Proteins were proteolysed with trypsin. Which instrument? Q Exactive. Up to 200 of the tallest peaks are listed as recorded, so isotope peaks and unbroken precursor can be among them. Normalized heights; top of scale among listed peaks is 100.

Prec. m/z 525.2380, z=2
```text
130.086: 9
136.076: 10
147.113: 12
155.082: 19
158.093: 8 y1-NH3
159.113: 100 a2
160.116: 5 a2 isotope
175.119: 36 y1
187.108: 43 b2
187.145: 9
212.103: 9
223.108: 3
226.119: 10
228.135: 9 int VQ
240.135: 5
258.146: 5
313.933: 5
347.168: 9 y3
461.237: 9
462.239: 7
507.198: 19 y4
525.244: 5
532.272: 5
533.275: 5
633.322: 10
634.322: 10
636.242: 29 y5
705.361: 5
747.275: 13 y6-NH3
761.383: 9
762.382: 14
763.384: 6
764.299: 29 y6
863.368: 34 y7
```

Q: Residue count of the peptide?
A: 9 residues.

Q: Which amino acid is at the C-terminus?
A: Arginine, symbol R.

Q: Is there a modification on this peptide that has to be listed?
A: The answer is yes: carbamidomethylation on C6.

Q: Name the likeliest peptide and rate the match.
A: SVVQEC[Carbamidomethyl]GDR 99%

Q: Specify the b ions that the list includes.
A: b2.

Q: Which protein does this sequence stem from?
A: AIG1-type G domain-containing protein (LOC100147160, A0A3Q2GW83), residues 155 to 163.